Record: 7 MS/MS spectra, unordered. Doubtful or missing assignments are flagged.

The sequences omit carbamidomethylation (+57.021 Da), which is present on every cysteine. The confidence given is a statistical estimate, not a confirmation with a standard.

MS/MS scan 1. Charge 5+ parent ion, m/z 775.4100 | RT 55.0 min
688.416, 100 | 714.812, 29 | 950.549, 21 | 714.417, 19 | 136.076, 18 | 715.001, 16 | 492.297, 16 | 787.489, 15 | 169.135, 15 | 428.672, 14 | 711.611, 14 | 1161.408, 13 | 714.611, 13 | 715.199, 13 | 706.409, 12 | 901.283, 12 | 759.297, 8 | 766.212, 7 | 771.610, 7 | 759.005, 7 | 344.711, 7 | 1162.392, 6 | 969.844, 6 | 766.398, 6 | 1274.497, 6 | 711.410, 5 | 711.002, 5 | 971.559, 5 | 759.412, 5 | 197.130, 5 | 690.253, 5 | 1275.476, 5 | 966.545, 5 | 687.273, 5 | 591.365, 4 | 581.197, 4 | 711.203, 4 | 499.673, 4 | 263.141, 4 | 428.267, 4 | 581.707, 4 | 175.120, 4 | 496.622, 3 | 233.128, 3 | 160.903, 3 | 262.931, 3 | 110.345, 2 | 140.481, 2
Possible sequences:
* (+42.01)-MLLRLFLAMEKGRHMEYECPYLVYVPVVAFR | toss-up, 60%
Ion assignments:
688.416, 100 [y6] | 714.812, 29 [unknown] | 950.549, 21 [y8] | 714.417, 19 [unknown] | 136.076, 18 [imm(Y)] | 715.001, 16 [unknown] | 492.297, 16 [y4] | 787.489, 15 [y7] | 169.135, 15 [unknown] | 428.672, 14 [unknown] | 711.611, 14 [unknown] | 1161.408, 13 [unknown] | 714.611, 13 [unknown] | 715.199, 13 [unknown] | 706.409, 12 [unknown] | 901.283, 12 [unknown] | 759.297, 8 [unknown] | 766.212, 7 [unknown] | 771.610, 7 [unknown] | 759.005, 7 [unknown] | 344.711, 7 [y6^2] | 1162.392, 6 [unknown] | 969.844, 6 [unknown] | 766.398, 6 [unknown] | 1274.497, 6 [unknown] | 711.410, 5 [unknown] | 711.002, 5 [unknown] | 971.559, 5 [unknown] | 759.412, 5 [unknown] | 197.130, 5 [unknown] | 690.253, 5 [unknown] | 1275.476, 5 [unknown] | 966.545, 5 [unknown] | 687.273, 5 [unknown] | 591.365, 4 [y5] | 581.197, 4 [unknown] | 711.203, 4 [unknown] | 499.673, 4 [unknown] | 263.141, 4 [unknown] | 428.267, 4 [unknown] | 581.707, 4 [unknown] | 175.120, 4 [y1] | 496.622, 3 [unknown] | 233.128, 3 [unknown] | 160.903, 3 [unknown] | 262.931, 3 [unknown] | 110.345, 2 [unknown] | 140.481, 2 [unknown]

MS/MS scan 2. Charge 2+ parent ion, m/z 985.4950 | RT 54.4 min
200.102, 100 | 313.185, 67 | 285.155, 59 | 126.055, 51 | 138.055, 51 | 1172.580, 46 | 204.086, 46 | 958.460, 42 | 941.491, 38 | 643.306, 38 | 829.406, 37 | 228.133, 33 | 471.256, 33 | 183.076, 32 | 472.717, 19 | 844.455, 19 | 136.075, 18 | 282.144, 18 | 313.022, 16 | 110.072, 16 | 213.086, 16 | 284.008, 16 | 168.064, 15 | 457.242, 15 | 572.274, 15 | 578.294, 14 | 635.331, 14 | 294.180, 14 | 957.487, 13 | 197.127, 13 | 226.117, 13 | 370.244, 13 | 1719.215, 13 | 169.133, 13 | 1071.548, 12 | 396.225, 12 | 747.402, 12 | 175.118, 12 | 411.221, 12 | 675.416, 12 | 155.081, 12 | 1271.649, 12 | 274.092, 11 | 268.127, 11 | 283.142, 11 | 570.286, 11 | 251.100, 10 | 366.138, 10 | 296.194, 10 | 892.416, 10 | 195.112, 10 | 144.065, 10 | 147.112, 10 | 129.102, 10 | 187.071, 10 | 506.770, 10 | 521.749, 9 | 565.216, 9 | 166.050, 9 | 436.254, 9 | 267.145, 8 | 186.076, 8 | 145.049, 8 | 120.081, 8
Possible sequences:
* VQGLGENVTIESVADYFK selected as M+1 | very likely, 90%
Ion assignments:
200.102, 100 [unknown] | 313.185, 67 [unknown] | 285.155, 59 [b3] | 126.055, 51 [unknown] | 138.055, 51 [unknown] | 1172.580, 46 [y10] | 204.086, 46 [unknown] | 958.460, 42 [unknown] | 941.491, 38 [unknown] | 643.306, 38 [y5] | 829.406, 37 [y7] | 228.133, 33 [b2] | 471.256, 33 [unknown] | 183.076, 32 [unknown] | 472.717, 19 [unknown] | 844.455, 19 [unknown] | 136.075, 18 [imm(Y)] | 282.144, 18 [unknown] | 313.022, 16 [unknown] | 110.072, 16 [unknown] | 213.086, 16 [unknown] | 284.008, 16 [unknown] | 168.064, 15 [unknown] | 457.242, 15 [y3] | 572.274, 15 [y4] | 578.294, 14 [unknown] | 635.331, 14 [unknown] | 294.180, 14 [y2] | 957.487, 13 [unknown] | 197.127, 13 [unknown] | 226.117, 13 [unknown] | 370.244, 13 [unknown] | 1719.215, 13 [unknown] | 169.133, 13 [unknown] | 1071.548, 12 [unknown] | 396.225, 12 [unknown] | 747.402, 12 [unknown] | 175.118, 12 [unknown] | 411.221, 12 [unknown] | 675.416, 12 [unknown] | 155.081, 12 [unknown] | 1271.649, 12 [y11] | 274.092, 11 [unknown] | 268.127, 11 [b3-17] | 283.142, 11 [unknown] | 570.286, 11 [unknown] | 251.100, 10 [unknown] | 366.138, 10 [unknown] | 296.194, 10 [unknown] | 892.416, 10 [unknown] | 195.112, 10 [unknown] | 144.065, 10 [unknown] | 147.112, 10 [y1] | 129.102, 10 [y1-18] | 187.071, 10 [unknown] | 506.770, 10 [unknown] | 521.749, 9 [unknown] | 565.216, 9 [unknown] | 166.050, 9 [unknown] | 436.254, 9 [unknown] | 267.145, 8 [b3-18] | 186.076, 8 [unknown] | 145.049, 8 [unknown] | 120.081, 8 [imm(F)]

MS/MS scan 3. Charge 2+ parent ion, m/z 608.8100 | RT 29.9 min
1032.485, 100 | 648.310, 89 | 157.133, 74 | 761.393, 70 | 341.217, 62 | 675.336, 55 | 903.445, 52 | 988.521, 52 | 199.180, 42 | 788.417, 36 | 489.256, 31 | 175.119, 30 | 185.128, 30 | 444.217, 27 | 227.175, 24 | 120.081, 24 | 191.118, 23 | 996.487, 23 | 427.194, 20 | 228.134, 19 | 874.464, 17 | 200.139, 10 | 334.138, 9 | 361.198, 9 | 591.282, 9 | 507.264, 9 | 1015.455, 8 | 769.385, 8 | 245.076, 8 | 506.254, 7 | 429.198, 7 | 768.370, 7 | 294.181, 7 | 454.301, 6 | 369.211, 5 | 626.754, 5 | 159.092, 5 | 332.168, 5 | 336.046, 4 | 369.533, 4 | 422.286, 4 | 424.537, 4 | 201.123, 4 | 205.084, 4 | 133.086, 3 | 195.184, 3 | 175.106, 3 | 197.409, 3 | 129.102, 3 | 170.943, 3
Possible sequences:
* AIQ(+0.98)DLWQWR | near certain, 99%
Ion assignments:
1032.485, 100 [y7] | 648.310, 89 [unknown] | 157.133, 74 [a2] | 761.393, 70 [unknown] | 341.217, 62 [unknown] | 675.336, 55 [y4] | 903.445, 52 [y6] | 988.521, 52 [unknown] | 199.180, 42 [unknown] | 788.417, 36 [y5] | 489.256, 31 [y3] | 175.119, 30 [y1] | 185.128, 30 [b2] | 444.217, 27 [unknown] | 227.175, 24 [unknown] | 120.081, 24 [unknown] | 191.118, 23 [unknown] | 996.487, 23 [unknown] | 427.194, 20 [unknown] | 228.134, 19 [unknown] | 874.464, 17 [unknown] | 200.139, 10 [unknown] | 334.138, 9 [unknown] | 361.198, 9 [y2] | 591.282, 9 [unknown] | 507.264, 9 [unknown] | 1015.455, 8 [y7-17] | 769.385, 8 [unknown] | 245.076, 8 [internal Q(+0.98)D] | 506.254, 7 [unknown] | 429.198, 7 [b4] | 768.370, 7 [unknown] | 294.181, 7 [unknown] | 454.301, 6 [unknown] | 369.211, 5 [unknown] | 626.754, 5 [unknown] | 159.092, 5 [imm(W)] | 332.168, 5 [unknown] | 336.046, 4 [unknown] | 369.533, 4 [unknown] | 422.286, 4 [unknown] | 424.537, 4 [unknown] | 201.123, 4 [unknown] | 205.084, 4 [unknown] | 133.086, 3 [unknown] | 195.184, 3 [unknown] | 175.106, 3 [unknown] | 197.409, 3 [unknown] | 129.102, 3 [unknown] | 170.943, 3 [unknown]

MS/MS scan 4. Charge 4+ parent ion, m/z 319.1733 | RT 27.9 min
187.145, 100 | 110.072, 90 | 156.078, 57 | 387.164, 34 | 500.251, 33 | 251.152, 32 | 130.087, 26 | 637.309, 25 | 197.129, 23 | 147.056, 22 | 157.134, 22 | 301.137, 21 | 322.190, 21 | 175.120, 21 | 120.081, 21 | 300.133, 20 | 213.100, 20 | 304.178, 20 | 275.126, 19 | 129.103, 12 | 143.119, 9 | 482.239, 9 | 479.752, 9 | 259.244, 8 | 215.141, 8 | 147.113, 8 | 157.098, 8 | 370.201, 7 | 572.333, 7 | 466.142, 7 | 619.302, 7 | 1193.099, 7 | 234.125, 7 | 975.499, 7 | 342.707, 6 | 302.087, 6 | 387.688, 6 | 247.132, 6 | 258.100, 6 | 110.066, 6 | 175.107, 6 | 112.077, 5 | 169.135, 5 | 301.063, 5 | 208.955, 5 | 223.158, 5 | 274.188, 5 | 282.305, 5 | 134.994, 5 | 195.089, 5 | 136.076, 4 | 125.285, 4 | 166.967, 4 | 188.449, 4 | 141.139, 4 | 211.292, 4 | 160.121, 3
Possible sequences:
* TTLALHHLSSGH | near certain, 98%
Ion assignments:
187.145, 100 [unknown] | 110.072, 90 [imm(H)] | 156.078, 57 [y1] | 387.164, 34 [y4] | 500.251, 33 [y5] | 251.152, 32 [unknown] | 130.087, 26 [unknown] | 637.309, 25 [y6] | 197.129, 23 [unknown] | 147.056, 22 [unknown] | 157.134, 22 [unknown] | 301.137, 21 [unknown] | 322.190, 21 [internal ALH] | 175.120, 21 [unknown] | 120.081, 21 [unknown] | 300.133, 20 [y3] | 213.100, 20 [y2] | 304.178, 20 [unknown] | 275.126, 19 [unknown] | 129.103, 12 [unknown] | 143.119, 9 [unknown] | 482.239, 9 [y5-18] | 479.752, 9 [y9^2] | 259.244, 8 [unknown] | 215.141, 8 [unknown] | 147.113, 8 [unknown] | 157.098, 8 [unknown] | 370.201, 7 [unknown] | 572.333, 7 [unknown] | 466.142, 7 [unknown] | 619.302, 7 [y6-18] | 1193.099, 7 [unknown] | 234.125, 7 [unknown] | 975.499, 7 [unknown] | 342.707, 6 [unknown] | 302.087, 6 [unknown] | 387.688, 6 [y7^2] | 247.132, 6 [unknown] | 258.100, 6 [unknown] | 110.066, 6 [unknown] | 175.107, 6 [a2] | 112.077, 5 [unknown] | 169.135, 5 [unknown] | 301.063, 5 [unknown] | 208.955, 5 [unknown] | 223.158, 5 [unknown] | 274.188, 5 [unknown] | 282.305, 5 [unknown] | 134.994, 5 [unknown] | 195.089, 5 [y2-18] | 136.076, 4 [unknown] | 125.285, 4 [unknown] | 166.967, 4 [unknown] | 188.449, 4 [unknown] | 141.139, 4 [unknown] | 211.292, 4 [unknown] | 160.121, 3 [unknown]

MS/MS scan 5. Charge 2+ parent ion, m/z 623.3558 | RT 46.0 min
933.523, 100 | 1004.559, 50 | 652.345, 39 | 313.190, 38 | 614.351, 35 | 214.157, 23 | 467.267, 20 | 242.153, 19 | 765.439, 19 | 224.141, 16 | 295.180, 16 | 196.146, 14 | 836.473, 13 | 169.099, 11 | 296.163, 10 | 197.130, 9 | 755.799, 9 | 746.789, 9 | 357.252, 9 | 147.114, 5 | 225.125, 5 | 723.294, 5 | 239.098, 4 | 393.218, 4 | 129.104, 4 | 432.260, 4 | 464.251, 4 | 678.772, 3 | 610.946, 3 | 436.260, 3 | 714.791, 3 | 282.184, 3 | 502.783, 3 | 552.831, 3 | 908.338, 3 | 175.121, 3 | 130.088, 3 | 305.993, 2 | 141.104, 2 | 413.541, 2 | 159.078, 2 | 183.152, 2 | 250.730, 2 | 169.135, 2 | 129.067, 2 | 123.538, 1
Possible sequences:
* QLAPALGYLGSR | near certain, 99%
Ion assignments:
933.523, 100 [y9] | 1004.559, 50 [y10] | 652.345, 39 [y6] | 313.190, 38 [b3] | 614.351, 35 [parent-18^2] | 214.157, 23 [a2] | 467.267, 20 [y9^2] | 242.153, 19 [b2] | 765.439, 19 [y7] | 224.141, 16 [b2-18] | 295.180, 16 [b3-18] | 196.146, 14 [unknown] | 836.473, 13 [y8] | 169.099, 11 [internal AP] | 296.163, 10 [b3-17] | 197.130, 9 [unknown] | 755.799, 9 [unknown] | 746.789, 9 [unknown] | 357.252, 9 [unknown] | 147.114, 5 [unknown] | 225.125, 5 [b2-17] | 723.294, 5 [unknown] | 239.098, 4 [unknown] | 393.218, 4 [b4-17] | 129.104, 4 [unknown] | 432.260, 4 [y4] | 464.251, 4 [b5-17] | 678.772, 3 [unknown] | 610.946, 3 [unknown] | 436.260, 3 [unknown] | 714.791, 3 [unknown] | 282.184, 3 [internal LAP] | 502.783, 3 [y10^2] | 552.831, 3 [unknown] | 908.338, 3 [unknown] | 175.121, 3 [y1] | 130.088, 3 [unknown] | 305.993, 2 [unknown] | 141.104, 2 [internal AP-28] | 413.541, 2 [unknown] | 159.078, 2 [unknown] | 183.152, 2 [unknown] | 250.730, 2 [unknown] | 169.135, 2 [unknown] | 129.067, 2 [unknown] | 123.538, 1 [unknown]

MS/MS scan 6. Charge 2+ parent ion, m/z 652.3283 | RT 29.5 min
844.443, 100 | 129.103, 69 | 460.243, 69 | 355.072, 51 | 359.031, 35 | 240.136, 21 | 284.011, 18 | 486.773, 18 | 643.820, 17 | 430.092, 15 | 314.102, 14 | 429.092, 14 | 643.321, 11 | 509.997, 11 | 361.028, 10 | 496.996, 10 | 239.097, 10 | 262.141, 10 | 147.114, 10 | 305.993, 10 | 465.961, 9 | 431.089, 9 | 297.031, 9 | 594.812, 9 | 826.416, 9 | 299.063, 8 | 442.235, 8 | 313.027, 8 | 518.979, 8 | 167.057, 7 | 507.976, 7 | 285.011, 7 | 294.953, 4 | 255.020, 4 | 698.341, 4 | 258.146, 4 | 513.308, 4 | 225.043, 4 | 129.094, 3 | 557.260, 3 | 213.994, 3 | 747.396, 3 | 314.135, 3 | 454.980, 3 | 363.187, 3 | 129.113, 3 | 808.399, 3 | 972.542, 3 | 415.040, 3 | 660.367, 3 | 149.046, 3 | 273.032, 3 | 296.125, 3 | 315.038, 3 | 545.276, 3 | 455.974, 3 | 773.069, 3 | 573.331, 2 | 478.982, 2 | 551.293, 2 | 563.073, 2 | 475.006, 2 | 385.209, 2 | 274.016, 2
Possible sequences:
* DSEKPSSIPTDK | near certain, 99%
Ion assignments:
844.443, 100 [y8] | 129.103, 69 [y1-18] | 460.243, 69 [y4] | 355.072, 51 [unknown] | 359.031, 35 [unknown] | 240.136, 21 [internal EK-18] | 284.011, 18 [unknown] | 486.773, 18 [y9^2] | 643.820, 17 [parent-17^2] | 430.092, 15 [unknown] | 314.102, 14 [b3-18] | 429.092, 14 [unknown] | 643.321, 11 [parent-18^2] | 509.997, 11 [unknown] | 361.028, 10 [unknown] | 496.996, 10 [unknown] | 239.097, 10 [unknown] | 262.141, 10 [y2] | 147.114, 10 [y1] | 305.993, 10 [unknown] | 465.961, 9 [unknown] | 431.089, 9 [unknown] | 297.031, 9 [unknown] | 594.812, 9 [y11^2] | 826.416, 9 [b8-18] | 299.063, 8 [unknown] | 442.235, 8 [y4-18] | 313.027, 8 [unknown] | 518.979, 8 [unknown] | 167.057, 7 [unknown] | 507.976, 7 [unknown] | 285.011, 7 [unknown] | 294.953, 4 [unknown] | 255.020, 4 [unknown] | 698.341, 4 [unknown] | 258.146, 4 [internal EK] | 513.308, 4 [unknown] | 225.043, 4 [unknown] | 129.094, 3 [unknown] | 557.260, 3 [b5] | 213.994, 3 [unknown] | 747.396, 3 [y7] | 314.135, 3 [b6-17^2] | 454.980, 3 [unknown] | 363.187, 3 [y3] | 129.113, 3 [unknown] | 808.399, 3 [unknown] | 972.542, 3 [y9] | 415.040, 3 [unknown] | 660.367, 3 [y6] | 149.046, 3 [unknown] | 273.032, 3 [unknown] | 296.125, 3 [unknown] | 315.038, 3 [unknown] | 545.276, 3 [unknown] | 455.974, 3 [unknown] | 773.069, 3 [unknown] | 573.331, 2 [y5] | 478.982, 2 [unknown] | 551.293, 2 [y10^2] | 563.073, 2 [unknown] | 475.006, 2 [unknown] | 385.209, 2 [internal PSSI] | 274.016, 2 [unknown]

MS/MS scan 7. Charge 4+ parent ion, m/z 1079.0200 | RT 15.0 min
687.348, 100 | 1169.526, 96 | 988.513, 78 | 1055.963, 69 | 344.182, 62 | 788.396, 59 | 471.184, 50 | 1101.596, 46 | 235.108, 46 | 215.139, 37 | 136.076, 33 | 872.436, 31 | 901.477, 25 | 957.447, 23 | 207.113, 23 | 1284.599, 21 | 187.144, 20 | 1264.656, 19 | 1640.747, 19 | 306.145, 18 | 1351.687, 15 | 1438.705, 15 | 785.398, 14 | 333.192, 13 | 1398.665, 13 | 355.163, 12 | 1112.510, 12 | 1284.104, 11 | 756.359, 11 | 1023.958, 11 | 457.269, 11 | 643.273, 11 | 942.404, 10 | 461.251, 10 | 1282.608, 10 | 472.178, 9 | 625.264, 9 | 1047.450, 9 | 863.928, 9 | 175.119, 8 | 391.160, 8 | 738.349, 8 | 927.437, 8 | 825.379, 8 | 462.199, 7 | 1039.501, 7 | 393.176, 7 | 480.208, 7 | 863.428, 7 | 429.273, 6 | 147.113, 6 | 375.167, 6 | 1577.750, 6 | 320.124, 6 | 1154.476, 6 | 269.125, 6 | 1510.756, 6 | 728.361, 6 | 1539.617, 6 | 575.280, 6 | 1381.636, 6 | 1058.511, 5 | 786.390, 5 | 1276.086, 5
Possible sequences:
* (+42.01)-WKADGSPVNTGVETTTPSKQSNNKYAASSYLSLTPEQWK | very likely, 90%
Ion assignments:
687.348, 100 [y5] | 1169.526, 96 [unknown] | 988.513, 78 [y8] | 1055.963, 69 [unknown] | 344.182, 62 [y5^2] | 788.396, 59 [y6] | 471.184, 50 [unknown] | 1101.596, 46 [y9] | 235.108, 46 [internal YA] | 215.139, 37 [internal LT] | 136.076, 33 [imm(Y)] | 872.436, 31 [y15^2] | 901.477, 25 [y7] | 957.447, 23 [unknown] | 207.113, 23 [internal YA-28] | 1284.599, 21 [unknown] | 187.144, 20 [internal LT-28] | 1264.656, 19 [y10] | 1640.747, 19 [unknown] | 306.145, 18 [internal YAA] | 1351.687, 15 [y11] | 1438.705, 15 [y12] | 785.398, 14 [unknown] | 333.192, 13 [y2] | 1398.665, 13 [unknown] | 355.163, 12 [internal PEQ] | 1112.510, 12 [unknown] | 1284.104, 11 [unknown] | 756.359, 11 [unknown] | 1023.958, 11 [unknown] | 457.269, 11 [unknown] | 643.273, 11 [unknown] | 942.404, 10 [unknown] | 461.251, 10 [y3] | 1282.608, 10 [unknown] | 472.178, 9 [unknown] | 625.264, 9 [unknown] | 1047.450, 9 [unknown] | 863.928, 9 [y15-17^2] | 175.119, 8 [unknown] | 391.160, 8 [unknown] | 738.349, 8 [unknown] | 927.437, 8 [b18-17^2] | 825.379, 8 [unknown] | 462.199, 7 [unknown] | 1039.501, 7 [unknown] | 393.176, 7 [internal YAAS] | 480.208, 7 [unknown] | 863.428, 7 [y15-18^2] | 429.273, 6 [unknown] | 147.113, 6 [y1] | 375.167, 6 [unknown] | 1577.750, 6 [unknown] | 320.124, 6 [unknown] | 1154.476, 6 [unknown] | 269.125, 6 [unknown] | 1510.756, 6 [unknown] | 728.361, 6 [unknown] | 1539.617, 6 [unknown] | 575.280, 6 [unknown] | 1381.636, 6 [unknown] | 1058.511, 5 [unknown] | 786.390, 5 [unknown] | 1276.086, 5 [unknown]

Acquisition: Taxonomy: Homo sapiens. Frag. method: HCD.